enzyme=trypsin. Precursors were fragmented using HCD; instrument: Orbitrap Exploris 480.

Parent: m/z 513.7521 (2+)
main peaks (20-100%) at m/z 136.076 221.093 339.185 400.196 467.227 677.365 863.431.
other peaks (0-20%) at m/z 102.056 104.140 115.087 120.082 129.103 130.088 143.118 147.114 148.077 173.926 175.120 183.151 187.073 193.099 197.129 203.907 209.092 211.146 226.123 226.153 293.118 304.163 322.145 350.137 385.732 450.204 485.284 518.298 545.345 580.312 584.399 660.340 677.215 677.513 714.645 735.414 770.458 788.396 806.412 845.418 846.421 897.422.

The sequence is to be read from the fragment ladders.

For precursor m/z 513.7521 and charge 2+: neutral mass 1025.490 Da.

y ions in order from the C-terminus, measured from water plus a proton (19.018):
y1 175.120: +156.102 = R
y2 304.163: +129.043 = E
y3 467.227: +163.064 = Y
y4 580.312: +113.085 = L/I
y5 677.365: +97.053 = P
y6 806.412: +129.047 = E
y7 863.431: +57.019 = G
What is left from the last y ion to MH+: 163.07 = Y

b series read N-terminus first; origin at a proton (1.007):
b2 221.093: +220.086 = a gap that may be G + Y (this step gives no order)
b3 350.137: +129.044 = E

Match: YGEPIYER, calculated mass 1025.482 Da. These steps cannot tell L from I.

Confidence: 0.99
Identified fragments:
m/z 677.365: y5+
m/z 136.076: Imm-Y
m/z 863.431: y7+
m/z 221.093: b2+
m/z 339.185: y5++
m/z 467.227: y3+
m/z 580.312: y4+
m/z 102.056: Imm-E
m/z 175.120: y1+
m/z 806.412: y6+
m/z 193.099: a2+
m/z 350.137: b3+
m/z 183.151: internal-PI-CO
m/z 211.146: internal-PI
m/z 187.073: internal-GE
m/z 304.163: y2+
m/z 322.145: a3+
m/z 450.204: y3-NH3+
m/z 660.340: y5-NH3+
m/z 788.396: y6-H2O+
m/z 845.418: y7-H2O+